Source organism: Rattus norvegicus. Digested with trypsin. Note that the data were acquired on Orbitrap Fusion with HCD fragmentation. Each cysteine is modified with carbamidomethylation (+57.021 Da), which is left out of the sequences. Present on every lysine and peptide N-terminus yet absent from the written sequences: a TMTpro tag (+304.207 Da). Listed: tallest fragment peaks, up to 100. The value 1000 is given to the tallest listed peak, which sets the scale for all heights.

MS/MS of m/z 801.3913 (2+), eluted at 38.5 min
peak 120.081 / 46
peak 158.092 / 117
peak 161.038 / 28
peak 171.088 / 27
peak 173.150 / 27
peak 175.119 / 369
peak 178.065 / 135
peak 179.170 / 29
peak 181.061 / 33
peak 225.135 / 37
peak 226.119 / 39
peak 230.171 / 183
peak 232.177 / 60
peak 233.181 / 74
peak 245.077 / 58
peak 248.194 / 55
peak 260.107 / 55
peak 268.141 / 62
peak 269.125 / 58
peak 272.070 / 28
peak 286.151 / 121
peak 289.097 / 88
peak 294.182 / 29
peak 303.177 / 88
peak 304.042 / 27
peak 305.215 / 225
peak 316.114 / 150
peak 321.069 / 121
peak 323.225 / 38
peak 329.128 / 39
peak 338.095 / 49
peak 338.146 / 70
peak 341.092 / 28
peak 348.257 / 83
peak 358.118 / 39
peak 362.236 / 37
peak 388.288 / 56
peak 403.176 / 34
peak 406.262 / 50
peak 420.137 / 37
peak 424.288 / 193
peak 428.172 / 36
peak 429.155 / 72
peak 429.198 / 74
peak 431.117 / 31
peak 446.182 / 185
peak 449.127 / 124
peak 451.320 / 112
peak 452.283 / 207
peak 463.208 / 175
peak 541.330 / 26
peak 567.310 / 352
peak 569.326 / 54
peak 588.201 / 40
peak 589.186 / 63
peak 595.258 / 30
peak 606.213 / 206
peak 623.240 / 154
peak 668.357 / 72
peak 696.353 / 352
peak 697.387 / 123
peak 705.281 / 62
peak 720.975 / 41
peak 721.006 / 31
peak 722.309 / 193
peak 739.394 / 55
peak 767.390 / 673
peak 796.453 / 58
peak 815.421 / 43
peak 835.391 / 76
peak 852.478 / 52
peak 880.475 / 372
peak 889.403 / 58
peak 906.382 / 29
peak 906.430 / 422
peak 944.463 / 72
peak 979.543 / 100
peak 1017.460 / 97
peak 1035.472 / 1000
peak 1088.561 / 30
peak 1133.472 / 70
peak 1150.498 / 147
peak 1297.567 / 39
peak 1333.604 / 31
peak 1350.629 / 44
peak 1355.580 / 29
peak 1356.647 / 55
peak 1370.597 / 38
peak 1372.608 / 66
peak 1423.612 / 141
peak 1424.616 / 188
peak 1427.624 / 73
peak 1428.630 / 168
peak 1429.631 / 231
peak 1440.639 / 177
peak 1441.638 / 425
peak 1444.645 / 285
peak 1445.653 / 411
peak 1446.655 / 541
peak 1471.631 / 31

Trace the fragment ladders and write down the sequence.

The precursor, m/z 801.3913 with charge state 2+, has neutral mass 1600.768 Da.

y series | from C-terminus | start H2O + H+ (19.018):
y1 175.119: +156.101 = R
y2 303.177: +128.058 = Q
y3 463.208: +160.031 = C(+57.02)
y4 623.240: +160.032 = C(+57.02)
y5 722.309: +99.069 = V
y6 835.391: +113.082 = L/I
y7 906.430: +71.039 = A
y8 1035.472: +129.042 = E
y9 1150.498: +115.026 = D
MH+ exceeds the last y ion by 451.28, corresponding to F with the terminal +304.21

Take a proton (1.007) as the start and read the b series from the N-terminus:
b1 452.283: +451.276 = F with the terminal +304.21
b2 567.310: +115.027 = D
b3 696.353: +129.043 = E
b4 767.390: +71.037 = A
b5 880.475: +113.085 = L/I
b6 979.543: +99.068 = V

The matched sequence, FDEAIVCCQR, has a theoretical mass of 1600.766 Da. The masses do not tell L from I, so that choice is not read from the ladders.

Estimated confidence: secure, 99%
Ions assigned:
y8 1035.47
b4 767.39
y7 906.43
b5 880.48
y1 175.12
b2 567.31
b3 696.35
tag ion 305.22
b1 452.28
y4-NH3 606.21
y5 722.31
a1 424.29
y3-NH3 446.18
y3 463.21
y4 623.24
internal DEA 316.11
y9 1150.50
internal CCQ 449.13
internal CC 321.07
y2-NH3 286.15
y1-NH3 158.09
b6 979.54
y8-H2O 1017.46
internal CQ 289.10
y2 303.18
y6 835.39
internal DEAI 429.20
a3 668.36
y9-NH3 1133.47
y5-NH3 705.28
y7-NH3 889.40
internal DE 245.08
internal VC 260.11
a4 739.39
a5 852.48
imm(F) 120.08
internal VCC 420.14